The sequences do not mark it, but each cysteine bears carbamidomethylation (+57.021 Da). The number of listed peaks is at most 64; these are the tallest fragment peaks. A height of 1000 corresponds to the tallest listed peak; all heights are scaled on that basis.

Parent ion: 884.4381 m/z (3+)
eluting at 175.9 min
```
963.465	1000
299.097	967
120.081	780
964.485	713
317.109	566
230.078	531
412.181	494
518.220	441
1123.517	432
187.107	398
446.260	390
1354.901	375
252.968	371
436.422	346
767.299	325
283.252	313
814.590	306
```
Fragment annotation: y4 (446.260); y9 (963.465); y10 +C (1123.517); b2 +DN (230.078); b3 +S (317.109); b3-18 (299.097); b4-18 (412.181); imm F (120.081)
Sequence: DNSILFIENVGNLVCPASFDLGEK, probability 60%

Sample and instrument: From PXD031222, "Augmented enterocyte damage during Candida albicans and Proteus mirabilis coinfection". The study's record names Candida albicans and Proteus mirabilis HI4320. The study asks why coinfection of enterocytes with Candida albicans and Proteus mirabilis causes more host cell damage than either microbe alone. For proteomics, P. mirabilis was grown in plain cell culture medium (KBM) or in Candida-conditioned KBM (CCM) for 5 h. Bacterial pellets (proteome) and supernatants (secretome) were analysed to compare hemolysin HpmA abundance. Conditions of this sample: strain: HI4320; medium: KBM cell culture medium; treatment: none (unconditioned medium); time: 5 h. The proteins were cleaved with trypsin. Which instrument? Q Exactive HF.